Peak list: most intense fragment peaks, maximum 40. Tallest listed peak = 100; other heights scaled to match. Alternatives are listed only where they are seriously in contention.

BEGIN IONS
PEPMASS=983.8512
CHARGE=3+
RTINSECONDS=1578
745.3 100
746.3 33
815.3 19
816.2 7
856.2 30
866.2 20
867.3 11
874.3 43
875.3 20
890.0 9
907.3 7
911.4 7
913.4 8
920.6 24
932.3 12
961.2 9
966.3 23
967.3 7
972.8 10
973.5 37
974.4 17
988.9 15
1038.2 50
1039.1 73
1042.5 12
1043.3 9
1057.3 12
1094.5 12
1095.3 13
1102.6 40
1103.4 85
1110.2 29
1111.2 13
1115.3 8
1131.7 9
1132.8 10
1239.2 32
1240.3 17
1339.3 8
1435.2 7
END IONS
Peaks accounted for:
y7 745.3
y8 +E 874.3
y9 +V 973.5
y17²⁺ 856.2
y18²⁺ +E 920.6
y20²⁺ +LM 1042.5
b10 866.2
b13 +LME 1239.2
b20²⁺ 932.3
b21²⁺ +I 988.9
b22²⁺ +V 1038.2
b23²⁺ +E 1103.4
y18-H2O²⁺ 911.4
b11-H2O 961.2
y7 isotope 746.3
b10 isotope 867.3
y9 isotope 974.4
b13 isotope 1240.3
Interpretation: AAIGPNTGAILMEPVQGEGGIVEPPAGYLK
Assignment confidence: tentative, 60%
Observed mass: 2948.532 Da

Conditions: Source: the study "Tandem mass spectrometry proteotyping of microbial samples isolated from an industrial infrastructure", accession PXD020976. The proteins underwent trypsin digestion. Acquisition instrument: LTQ Orbitrap. Expect fragment mass errors of up to 0.5 m/z.